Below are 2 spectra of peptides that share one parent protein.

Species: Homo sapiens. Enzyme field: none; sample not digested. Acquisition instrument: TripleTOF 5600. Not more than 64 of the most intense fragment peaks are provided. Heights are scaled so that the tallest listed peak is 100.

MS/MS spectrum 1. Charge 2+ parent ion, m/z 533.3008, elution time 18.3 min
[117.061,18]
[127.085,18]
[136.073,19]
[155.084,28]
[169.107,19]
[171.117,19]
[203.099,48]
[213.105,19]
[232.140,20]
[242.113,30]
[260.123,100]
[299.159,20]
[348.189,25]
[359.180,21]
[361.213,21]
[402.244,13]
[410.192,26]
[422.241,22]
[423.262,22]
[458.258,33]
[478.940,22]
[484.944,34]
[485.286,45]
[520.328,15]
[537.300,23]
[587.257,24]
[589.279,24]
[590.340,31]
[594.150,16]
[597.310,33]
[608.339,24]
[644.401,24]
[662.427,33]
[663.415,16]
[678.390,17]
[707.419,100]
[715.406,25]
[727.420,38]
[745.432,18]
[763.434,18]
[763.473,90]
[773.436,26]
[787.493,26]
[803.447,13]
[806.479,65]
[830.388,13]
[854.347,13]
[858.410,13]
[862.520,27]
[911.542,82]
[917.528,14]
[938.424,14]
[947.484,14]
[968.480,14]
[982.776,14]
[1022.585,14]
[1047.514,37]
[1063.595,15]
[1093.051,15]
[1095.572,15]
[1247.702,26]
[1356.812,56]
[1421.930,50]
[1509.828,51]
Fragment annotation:
a2	127.085
b2	155.084
y2	203.099
y3-18	242.113
y3	260.123
y4	359.180
b5	422.241
y5	458.258
b7-18	590.340
b7	608.339
b8	707.419
y8	715.406
b9	806.479
y10	911.542
Call: GPPVASVVVGPS
Estimated confidence: confident, 99%
Competing matches: none found

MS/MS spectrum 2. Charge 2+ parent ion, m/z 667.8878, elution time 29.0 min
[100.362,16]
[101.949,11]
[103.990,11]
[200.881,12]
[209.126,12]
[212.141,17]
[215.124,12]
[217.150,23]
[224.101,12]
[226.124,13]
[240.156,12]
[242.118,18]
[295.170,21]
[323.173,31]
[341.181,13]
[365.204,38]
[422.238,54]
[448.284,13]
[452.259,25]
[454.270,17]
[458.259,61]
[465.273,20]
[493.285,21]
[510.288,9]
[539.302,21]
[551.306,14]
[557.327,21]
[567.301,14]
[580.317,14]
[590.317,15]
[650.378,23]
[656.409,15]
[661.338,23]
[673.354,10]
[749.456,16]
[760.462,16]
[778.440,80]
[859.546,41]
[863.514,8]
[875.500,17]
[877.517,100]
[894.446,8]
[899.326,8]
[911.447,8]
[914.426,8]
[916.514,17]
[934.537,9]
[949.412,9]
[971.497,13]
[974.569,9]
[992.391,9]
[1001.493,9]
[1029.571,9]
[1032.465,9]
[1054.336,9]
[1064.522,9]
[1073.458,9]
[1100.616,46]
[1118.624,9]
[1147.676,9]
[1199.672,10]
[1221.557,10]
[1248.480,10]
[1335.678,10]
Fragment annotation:
y2	217.150
int. GPS-18	224.101
b3	226.124
int. GPS	242.118
b4	323.173
int. VGPS	341.181
b5	422.238
int. PPVAS	452.259
int. PVASV	454.270
y5	458.259
b6	493.285
y6-18	539.302
y6	557.327
b7	580.317
y7	656.409
b9-18	760.462
b9	778.440
b10	877.517
b11-18	916.514
b11	934.537
b13-18	1100.616
b13	1118.624
b14-18	1199.672
Call: AGPPVASVVVGPSVV
Estimated confidence: confident, 99%
Competing matches: none found

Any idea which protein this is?
Alpha-2-HS-glycoprotein (AHSG, P12763, Bos taurus).

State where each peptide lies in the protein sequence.
AGPPVASVVVGPSVV (284-298), GPPVASVVVGPS (285-296).

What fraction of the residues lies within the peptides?
Residue count: 15 covered of 359 total (4%).